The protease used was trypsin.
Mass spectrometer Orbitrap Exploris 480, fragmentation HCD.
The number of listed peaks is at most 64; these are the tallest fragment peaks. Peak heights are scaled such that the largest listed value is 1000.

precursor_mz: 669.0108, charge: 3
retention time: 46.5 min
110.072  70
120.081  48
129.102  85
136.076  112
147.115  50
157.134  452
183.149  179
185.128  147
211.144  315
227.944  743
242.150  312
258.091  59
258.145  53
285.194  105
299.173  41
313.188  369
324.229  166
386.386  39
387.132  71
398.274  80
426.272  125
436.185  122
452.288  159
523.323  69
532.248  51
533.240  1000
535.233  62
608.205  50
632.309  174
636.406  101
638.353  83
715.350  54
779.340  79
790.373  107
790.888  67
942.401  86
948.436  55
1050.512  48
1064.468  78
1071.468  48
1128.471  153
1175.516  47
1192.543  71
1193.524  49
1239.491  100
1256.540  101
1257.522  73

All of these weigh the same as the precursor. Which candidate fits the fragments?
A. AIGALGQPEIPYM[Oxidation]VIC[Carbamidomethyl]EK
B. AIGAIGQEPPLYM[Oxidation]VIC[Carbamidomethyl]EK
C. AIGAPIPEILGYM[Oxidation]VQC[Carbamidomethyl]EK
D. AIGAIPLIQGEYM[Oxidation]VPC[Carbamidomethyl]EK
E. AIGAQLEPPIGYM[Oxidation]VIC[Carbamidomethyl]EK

Candidate D. In terms of matched b and y ions, the counts are 7 for A, 7 for B, 6 for C, 16 for D and 5 for E.

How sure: 99%
Fragment ions: y1-H2O 129.102, imm Y 136.076, y1 147.115, a2 157.134, IP-CO internal 183.149, b2 185.128, IP internal 211.144, b3 242.150, PC[Carbamidomethyl] internal 258.091, y2-H2O 258.145, a4 285.194, IQG internal 299.173, b4 313.188, IPL internal 324.229, PC[Carbamidomethyl]E internal 387.132, a5 398.274, b5 426.272, y3 436.185, PLIQ internal 452.288, b6 523.323, y4 533.240, y5 632.309, b7 636.406, PLIQGE internal 638.353, y6-CH4SO 715.350, y6 779.340, y13^2 790.373, y7 942.401, y9-CH4SO 1064.468, y8 1071.468, y9 1128.471, y10-NH3 1239.491, y10 1256.540